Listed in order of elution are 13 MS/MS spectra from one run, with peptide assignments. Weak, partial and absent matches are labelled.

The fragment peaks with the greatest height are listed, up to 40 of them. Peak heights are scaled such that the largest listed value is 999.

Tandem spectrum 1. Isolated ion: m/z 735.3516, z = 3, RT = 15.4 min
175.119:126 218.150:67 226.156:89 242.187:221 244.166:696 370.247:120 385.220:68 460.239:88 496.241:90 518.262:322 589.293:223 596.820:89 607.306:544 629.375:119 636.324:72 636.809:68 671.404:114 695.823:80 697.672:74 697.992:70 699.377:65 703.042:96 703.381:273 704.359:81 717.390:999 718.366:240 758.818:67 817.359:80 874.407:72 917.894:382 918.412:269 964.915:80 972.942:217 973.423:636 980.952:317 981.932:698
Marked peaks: -
Proposed peptide: no confident match
Observed mass: 2203.033 Da

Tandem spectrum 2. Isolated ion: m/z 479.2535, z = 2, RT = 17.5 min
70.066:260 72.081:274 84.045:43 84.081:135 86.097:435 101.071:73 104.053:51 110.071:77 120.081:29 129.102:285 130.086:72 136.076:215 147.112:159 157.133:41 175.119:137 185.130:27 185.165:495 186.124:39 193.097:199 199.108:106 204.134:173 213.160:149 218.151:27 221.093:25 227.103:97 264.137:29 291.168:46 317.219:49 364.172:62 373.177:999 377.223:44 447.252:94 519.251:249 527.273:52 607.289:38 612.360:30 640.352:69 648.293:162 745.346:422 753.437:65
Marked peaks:
y1: 175.119
y4: 519.251
y5: 648.293
y6: 745.346
y6^2: 373.177
b2: 213.160
y6-H2O^2: 364.172
a2: 185.165
int. PE-CO: 199.108
int. PE: 227.103
imm(P): 70.066
imm(V): 72.081
imm(E-H2O): 84.045
imm(L/I): 86.097
imm(Q): 101.071
Proposed peptide: VLPESQER (prob. 70%)
Observed mass: 956.492 Da

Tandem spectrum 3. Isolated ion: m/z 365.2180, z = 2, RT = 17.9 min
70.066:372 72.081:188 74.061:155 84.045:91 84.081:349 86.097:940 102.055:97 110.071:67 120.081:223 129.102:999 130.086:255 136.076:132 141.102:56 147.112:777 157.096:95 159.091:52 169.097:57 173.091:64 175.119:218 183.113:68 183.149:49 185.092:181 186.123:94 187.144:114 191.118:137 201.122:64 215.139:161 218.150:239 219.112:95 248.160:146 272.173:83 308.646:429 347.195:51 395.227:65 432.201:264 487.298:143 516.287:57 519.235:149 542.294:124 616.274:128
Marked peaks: -
Proposed peptide: unassigned
Observed mass: 728.421 Da

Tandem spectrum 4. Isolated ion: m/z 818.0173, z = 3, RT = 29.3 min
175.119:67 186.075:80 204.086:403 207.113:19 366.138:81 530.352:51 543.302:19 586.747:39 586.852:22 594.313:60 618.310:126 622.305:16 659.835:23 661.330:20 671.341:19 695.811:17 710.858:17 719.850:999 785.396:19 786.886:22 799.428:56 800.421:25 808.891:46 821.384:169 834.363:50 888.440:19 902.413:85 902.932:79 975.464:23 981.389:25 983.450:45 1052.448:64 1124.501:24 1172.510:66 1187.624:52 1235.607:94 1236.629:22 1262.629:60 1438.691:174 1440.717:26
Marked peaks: -
Proposed peptide: no reliable match
Observed mass: 2451.030 Da

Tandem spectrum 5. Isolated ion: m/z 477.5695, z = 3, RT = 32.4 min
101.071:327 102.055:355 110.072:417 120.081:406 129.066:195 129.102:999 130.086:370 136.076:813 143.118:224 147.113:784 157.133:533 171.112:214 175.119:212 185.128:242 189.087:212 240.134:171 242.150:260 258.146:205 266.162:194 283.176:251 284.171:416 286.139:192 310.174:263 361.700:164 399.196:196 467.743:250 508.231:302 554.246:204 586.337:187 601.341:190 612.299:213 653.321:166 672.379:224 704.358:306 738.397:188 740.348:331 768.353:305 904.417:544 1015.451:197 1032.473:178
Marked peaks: -
Proposed peptide: no reliable match
Observed mass: 1429.687 Da

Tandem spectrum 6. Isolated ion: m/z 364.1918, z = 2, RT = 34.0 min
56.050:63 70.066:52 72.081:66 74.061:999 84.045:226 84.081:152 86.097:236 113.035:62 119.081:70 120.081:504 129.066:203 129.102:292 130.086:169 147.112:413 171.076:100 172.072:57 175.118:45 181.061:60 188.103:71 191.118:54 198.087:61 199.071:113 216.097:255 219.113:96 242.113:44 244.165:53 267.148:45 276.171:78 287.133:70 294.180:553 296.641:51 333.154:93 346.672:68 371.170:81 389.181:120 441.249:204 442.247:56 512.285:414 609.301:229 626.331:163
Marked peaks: -
Proposed peptide: no reliable match
Observed mass: 726.369 Da

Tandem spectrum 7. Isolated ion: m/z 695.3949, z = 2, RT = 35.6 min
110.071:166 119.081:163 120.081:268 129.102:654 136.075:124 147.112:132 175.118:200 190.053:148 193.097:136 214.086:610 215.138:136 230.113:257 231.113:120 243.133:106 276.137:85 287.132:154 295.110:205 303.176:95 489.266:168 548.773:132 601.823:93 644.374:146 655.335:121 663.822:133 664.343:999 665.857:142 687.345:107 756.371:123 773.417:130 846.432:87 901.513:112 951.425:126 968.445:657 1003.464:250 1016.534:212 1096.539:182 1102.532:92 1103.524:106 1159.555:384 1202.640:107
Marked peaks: -
Proposed peptide: unassigned
Observed mass: 1388.775 Da

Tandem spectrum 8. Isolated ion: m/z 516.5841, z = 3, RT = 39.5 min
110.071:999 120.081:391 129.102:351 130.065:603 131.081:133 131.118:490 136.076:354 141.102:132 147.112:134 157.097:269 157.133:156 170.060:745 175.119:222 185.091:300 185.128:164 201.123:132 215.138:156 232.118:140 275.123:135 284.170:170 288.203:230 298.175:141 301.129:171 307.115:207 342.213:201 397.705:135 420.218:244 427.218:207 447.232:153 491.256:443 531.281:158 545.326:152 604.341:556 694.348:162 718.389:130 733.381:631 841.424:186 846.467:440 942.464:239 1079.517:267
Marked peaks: -
Proposed peptide: no reliable match
Observed mass: 1546.730 Da

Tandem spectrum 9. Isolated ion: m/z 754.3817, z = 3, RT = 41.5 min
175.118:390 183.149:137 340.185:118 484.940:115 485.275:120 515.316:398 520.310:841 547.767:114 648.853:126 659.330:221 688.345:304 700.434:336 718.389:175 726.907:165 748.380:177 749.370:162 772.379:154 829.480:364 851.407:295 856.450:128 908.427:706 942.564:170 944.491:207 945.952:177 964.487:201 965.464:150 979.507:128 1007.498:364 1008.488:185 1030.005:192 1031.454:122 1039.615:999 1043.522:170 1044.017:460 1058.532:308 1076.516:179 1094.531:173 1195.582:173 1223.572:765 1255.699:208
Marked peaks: -
Proposed peptide: no peptide assigned
Observed mass: 2260.123 Da

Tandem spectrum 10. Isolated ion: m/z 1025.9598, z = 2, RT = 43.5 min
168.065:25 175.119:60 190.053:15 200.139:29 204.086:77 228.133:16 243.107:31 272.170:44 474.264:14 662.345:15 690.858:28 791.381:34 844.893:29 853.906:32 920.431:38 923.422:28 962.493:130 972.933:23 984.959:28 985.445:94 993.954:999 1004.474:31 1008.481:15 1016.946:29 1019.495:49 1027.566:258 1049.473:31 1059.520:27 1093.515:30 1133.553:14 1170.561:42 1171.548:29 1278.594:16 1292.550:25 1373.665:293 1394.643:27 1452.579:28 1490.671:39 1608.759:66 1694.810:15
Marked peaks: -
Proposed peptide: unidentified
Observed mass: 2049.905 Da

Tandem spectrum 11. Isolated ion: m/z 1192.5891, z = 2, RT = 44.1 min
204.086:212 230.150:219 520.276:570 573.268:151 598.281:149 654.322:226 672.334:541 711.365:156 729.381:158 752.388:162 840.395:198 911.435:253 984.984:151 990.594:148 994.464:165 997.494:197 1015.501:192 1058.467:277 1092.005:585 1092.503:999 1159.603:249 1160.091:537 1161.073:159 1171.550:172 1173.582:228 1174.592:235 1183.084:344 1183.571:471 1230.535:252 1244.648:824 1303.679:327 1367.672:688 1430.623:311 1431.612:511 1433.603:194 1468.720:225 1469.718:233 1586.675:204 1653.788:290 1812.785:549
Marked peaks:
y6: 672.334
y10: 1173.582
b14: 1468.720
y6-H2O: 654.322
precursor-H2O^2: 1183.571
y10 M+1: 1174.592
b14 M+1: 1469.718
Proposed peptide: SVGKIPDPSSENEKMIMSAAHR (prob. 45%); EDRSMSLPHSLGLQSSNATPTR (prob. 10%)
The evidence is split between these peptides.
Observed mass: 2383.164 Da
Probable second peptide in the scan: TALEGSGLGQTPVIM[+15.9949]AGNHEQQK, charge 2, m/z 1191.60; its peaks: b8 729.381, y7 840.395, y8 911.435, b11 1015.501, y9 1058.467, y10 1171.550, y12 1367.672

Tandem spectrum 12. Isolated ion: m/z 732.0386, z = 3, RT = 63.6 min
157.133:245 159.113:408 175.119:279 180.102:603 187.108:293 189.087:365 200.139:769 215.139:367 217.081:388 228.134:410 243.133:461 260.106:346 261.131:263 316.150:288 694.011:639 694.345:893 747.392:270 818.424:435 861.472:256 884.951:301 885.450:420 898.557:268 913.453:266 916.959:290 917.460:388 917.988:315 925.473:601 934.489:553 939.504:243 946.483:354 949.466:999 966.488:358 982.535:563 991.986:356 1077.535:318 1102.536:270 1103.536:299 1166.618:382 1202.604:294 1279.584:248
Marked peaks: -
Proposed peptide: unassigned
Observed mass: 2193.094 Da

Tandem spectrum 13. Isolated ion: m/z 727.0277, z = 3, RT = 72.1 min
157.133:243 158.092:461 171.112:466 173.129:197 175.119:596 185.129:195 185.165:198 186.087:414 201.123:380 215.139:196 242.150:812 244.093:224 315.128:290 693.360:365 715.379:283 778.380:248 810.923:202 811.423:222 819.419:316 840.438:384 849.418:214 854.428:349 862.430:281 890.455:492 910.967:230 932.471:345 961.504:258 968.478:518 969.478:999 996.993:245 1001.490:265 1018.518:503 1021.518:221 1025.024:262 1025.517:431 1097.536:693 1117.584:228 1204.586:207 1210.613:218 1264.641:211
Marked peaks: -
Proposed peptide: not identified
Observed mass: 2178.061 Da
Seems to contain ions of: VAALQEFQQYVR, charge 2, m/z 726.39; its peaks: b2 171.112, y1 175.119, b3 242.150, y6 840.438, y7 969.478, y8 1097.536, y9 1210.613

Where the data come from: The sample comes from Nasonia vitripennis. The proteins underwent trypsin digestion. Acquisition was done on Q Exactive HF.